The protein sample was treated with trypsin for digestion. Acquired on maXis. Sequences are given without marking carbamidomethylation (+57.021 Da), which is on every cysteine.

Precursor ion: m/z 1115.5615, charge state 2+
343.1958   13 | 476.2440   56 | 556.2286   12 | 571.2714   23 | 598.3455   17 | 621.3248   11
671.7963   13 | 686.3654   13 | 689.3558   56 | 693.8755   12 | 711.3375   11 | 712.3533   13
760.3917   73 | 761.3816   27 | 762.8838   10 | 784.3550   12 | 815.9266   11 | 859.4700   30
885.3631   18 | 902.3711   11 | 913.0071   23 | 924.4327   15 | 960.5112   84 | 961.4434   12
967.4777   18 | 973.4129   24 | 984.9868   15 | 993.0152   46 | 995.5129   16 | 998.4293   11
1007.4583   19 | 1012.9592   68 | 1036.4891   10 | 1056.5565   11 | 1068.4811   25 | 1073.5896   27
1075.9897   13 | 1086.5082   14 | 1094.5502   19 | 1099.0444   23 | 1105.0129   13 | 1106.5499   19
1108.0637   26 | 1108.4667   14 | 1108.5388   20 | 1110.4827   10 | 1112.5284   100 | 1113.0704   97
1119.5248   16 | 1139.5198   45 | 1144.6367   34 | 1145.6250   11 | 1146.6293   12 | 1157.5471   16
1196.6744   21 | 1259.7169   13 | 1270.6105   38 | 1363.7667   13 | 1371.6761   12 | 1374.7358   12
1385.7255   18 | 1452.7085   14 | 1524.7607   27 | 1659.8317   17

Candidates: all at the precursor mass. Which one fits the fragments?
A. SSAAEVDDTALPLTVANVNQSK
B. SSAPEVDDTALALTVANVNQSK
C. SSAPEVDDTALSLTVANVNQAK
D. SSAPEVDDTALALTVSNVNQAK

Which one? B, SSAPEVDDTALALTVANVNQSK. The b and y ion matches total 10 for A, 16 for B, 7 for C and 14 for D.

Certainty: 0.99
Fragment ions: {"y4": 476.2440, "y6": 689.3558, "y7": 760.3917, "y8": 859.4700, "y9": 960.5112, "y10": 1073.5896, "y11": 1144.6367, "y16": 1659.8317, "y19++": 993.0152, "b6": 571.2714, "b9": 902.3711, "b10": 973.4129, "b11": 1086.5082, "b12": 1157.5471, "b13": 1270.6105, "b14": 1371.6761, "y10-NH3": 1056.5565, "b11-H2O": 1068.4811, "b12-H2O": 1139.5198, "b15-H2O": 1452.7085, "p-H2O++": 1106.5499, "int PEVDD": 556.2286}